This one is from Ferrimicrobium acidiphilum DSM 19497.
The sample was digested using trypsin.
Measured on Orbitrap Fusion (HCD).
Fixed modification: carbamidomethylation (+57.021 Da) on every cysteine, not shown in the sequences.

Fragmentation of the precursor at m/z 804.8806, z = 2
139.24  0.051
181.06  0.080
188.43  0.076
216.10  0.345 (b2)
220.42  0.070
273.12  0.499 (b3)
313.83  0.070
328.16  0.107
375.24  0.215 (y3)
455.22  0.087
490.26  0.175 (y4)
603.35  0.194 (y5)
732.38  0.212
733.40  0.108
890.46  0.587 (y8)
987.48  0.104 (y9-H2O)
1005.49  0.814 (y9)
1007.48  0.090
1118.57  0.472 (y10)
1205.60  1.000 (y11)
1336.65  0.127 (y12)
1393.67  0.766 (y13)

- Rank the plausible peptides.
  1. SQGMSLDSAEIDLSR, 99%

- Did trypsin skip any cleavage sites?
  There are none.

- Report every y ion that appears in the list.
  y3, y4, y5, y8, y9, y10, y11, y12 and y13.

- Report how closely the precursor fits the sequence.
  Error +0.3 ppm vs. calculated m/z 804.8803.